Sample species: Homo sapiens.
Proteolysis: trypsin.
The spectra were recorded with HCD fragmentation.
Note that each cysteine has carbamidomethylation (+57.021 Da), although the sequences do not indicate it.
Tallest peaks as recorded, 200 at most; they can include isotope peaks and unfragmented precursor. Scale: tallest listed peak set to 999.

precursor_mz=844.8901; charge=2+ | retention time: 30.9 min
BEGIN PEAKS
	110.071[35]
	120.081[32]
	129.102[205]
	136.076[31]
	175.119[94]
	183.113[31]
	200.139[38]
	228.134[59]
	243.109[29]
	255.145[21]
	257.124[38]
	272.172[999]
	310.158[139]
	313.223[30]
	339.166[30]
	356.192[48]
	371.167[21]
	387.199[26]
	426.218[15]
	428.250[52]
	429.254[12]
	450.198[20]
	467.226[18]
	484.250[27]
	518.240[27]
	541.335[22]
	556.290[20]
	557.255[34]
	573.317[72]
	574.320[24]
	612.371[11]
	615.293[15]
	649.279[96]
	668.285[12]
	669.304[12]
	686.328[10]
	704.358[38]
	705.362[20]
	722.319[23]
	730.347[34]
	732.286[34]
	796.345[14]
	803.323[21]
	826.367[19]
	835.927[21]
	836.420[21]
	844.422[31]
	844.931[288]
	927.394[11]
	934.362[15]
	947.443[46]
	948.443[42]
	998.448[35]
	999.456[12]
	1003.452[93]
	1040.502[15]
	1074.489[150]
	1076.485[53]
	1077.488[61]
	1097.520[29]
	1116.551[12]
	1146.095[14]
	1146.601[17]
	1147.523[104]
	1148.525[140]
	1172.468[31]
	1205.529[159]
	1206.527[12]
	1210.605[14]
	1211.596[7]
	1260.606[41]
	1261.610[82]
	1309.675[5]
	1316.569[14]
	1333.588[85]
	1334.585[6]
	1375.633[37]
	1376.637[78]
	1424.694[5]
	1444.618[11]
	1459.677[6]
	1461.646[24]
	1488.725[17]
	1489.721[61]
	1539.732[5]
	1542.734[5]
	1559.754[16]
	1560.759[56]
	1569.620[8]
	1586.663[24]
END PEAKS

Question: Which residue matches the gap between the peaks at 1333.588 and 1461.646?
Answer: The difference is 128.058, which corresponds to glutamine (Q), residue mass 128.059.

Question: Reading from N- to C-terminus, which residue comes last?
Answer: Arginine [R].

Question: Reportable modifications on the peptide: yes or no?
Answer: Yes, report biotinylation on K7.

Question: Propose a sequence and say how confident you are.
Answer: LNQQMAK(bio)MMDPR (0.90)

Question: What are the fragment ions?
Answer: 175.119 y1 | 272.172 y2 | 387.199 y3 | 518.240 y4 | 649.279 y5 | 1003.452 y6 | 1074.489 y7 | 1205.529 y8 | 1333.588 y9 | 1461.646 y10 | 228.134 b2 | 356.192 b3 | 484.250 b4 | 615.293 b5 | 686.328 b6 | 1040.502 b7 | 255.145 y2-NH3 | 1316.569 y9-NH3 | 1444.618 y10-NH3 | 722.319 y10-H2O++ | 339.166 b3-NH3 | 467.226 b4-NH3 | 669.304 b6-NH3 | 200.139 a2 | 243.109 int(NQ) | 257.124 int(QQ) | 371.167 int(NQQ) | 426.218 int(AK(bio)) | 557.255 int(MAK(bio)) | 732.286 int(K(bio)MMD) | 1206.527 y8 isotope | 1334.585 y9 isotope

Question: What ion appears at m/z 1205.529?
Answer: Ion y8 is the peak at m/z 1205.529: the last 8 residues (MAKMMDPR), charge 1+.

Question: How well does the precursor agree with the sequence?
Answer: The m/z should be 844.8906 in theory, so the error is -0.6 ppm.

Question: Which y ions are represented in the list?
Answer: y1, y2, y3, y4, y5, y6, y7, y8, y9 and y10.